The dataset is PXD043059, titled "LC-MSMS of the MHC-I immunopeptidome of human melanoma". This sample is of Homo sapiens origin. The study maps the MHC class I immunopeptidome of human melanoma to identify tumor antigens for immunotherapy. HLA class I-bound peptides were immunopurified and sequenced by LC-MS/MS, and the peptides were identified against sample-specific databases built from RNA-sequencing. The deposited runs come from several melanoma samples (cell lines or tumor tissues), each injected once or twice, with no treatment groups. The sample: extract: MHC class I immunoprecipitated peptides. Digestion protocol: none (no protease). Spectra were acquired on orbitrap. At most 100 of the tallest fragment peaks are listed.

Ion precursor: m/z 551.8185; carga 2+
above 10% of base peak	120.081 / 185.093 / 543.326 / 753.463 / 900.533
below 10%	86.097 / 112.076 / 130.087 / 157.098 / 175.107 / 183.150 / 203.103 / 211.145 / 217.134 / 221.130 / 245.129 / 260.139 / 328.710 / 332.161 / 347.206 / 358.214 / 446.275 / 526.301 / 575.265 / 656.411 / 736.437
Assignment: TTFPLPVATR (high)
PTMs: none
Theoretical neutral mass: 1101.6182 Da
Precursor error: +3.8 ppm
Share of listed intensity explained: 97%
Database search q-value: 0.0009
Observed mass: 1101.622 Da
Order taken from the database: A8-R10
Explained peaks: 347.206 y3 +ATR, 446.275 y4 +V, 543.326 y5 +P, 656.411 y6 +L, 328.710 y6(2+), 753.463 y7 +P, 900.533 y8 +F, 203.103 b2 +TT, 526.301 y5-NH3, 736.437 y7-NH3, 185.093 b2-H2O, 332.161 b3-H2O, 175.107 a2, 183.150 internal PL-CO, 211.145 internal PL, 217.134 internal FP-CO, 245.129 internal FP, 358.214 internal FPL, 86.097 immonium L/I, 120.081 immonium F